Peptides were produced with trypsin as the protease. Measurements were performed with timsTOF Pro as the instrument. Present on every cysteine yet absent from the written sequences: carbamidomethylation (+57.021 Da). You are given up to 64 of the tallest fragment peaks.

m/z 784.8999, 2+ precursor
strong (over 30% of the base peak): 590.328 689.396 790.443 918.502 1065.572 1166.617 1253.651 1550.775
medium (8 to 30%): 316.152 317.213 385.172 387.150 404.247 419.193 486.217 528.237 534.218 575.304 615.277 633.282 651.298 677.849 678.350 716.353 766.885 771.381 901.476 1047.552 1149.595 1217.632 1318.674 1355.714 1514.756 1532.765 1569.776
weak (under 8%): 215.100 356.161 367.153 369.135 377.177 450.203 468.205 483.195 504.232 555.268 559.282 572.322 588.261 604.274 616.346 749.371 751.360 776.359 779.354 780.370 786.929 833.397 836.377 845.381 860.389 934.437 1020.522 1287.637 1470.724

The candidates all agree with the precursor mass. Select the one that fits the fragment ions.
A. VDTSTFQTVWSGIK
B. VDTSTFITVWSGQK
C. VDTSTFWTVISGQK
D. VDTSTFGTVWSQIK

A: VDTSTFQTVWSGIK. Compare the matched b and y ions: 15 for A, 9 for B, 9 for C and 9 for D.

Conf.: 99%
Ions assigned: 317.213 y3; 404.247 y4; 590.328 y5; 689.396 y6; 790.443 y7; 918.502 y8; 1065.572 y9; 1166.617 y10; 1253.651 y11; 677.849 y12^2+; 215.100 b2; 316.152 b3; 504.232 b5; 651.298 b6; 779.354 b7; 572.322 y5-H2O; 901.476 y8-NH3; 1047.552 y9-H2O; 1149.595 y10-NH3; 575.304 y10-NH3^2+; 385.172 b4-H2O; 486.217 b5-H2O; 633.282 b6-H2O; 751.360 a7; 678.350 y12^2+ isotope